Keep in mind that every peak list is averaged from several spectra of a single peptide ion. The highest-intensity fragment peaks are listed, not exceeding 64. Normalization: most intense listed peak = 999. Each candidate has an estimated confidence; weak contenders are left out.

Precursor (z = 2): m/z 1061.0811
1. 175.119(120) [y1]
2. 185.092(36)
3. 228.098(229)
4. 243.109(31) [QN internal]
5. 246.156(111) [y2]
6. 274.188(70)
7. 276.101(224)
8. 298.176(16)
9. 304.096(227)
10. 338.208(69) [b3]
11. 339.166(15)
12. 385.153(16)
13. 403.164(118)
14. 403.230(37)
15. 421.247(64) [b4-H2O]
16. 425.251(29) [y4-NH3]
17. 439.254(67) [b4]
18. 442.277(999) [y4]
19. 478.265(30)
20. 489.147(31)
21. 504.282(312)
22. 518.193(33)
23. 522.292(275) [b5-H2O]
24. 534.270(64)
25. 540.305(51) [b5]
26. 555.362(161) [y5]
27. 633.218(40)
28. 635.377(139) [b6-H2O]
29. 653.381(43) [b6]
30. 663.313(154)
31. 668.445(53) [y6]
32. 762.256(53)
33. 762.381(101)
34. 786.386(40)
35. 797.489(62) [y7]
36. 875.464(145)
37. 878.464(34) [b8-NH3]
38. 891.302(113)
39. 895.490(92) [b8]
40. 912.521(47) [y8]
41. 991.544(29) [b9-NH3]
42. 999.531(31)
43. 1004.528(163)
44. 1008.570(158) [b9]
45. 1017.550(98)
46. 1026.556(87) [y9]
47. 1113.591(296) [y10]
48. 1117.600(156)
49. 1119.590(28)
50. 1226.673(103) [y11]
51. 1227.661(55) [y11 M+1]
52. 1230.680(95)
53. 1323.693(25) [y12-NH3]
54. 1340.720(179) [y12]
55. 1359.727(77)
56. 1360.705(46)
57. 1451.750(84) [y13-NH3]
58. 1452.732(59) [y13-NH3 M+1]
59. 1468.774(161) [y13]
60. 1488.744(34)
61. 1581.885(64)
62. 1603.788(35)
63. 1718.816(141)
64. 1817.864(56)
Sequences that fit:
1. E(pyro)LLTTLQNLSNDELLPVAR	almost certain
Calculated monoisotopic mass: 2120.1477 Da | Explained intensity: 54% | Backbone bonds with an ion: 15 of 18 | Protein match: Phosphoenolpyruvate carboxylase (ppc, P00864) | Organism: Escherichia coli

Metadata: Sample: Escherichia coli. Frag. method: HCD.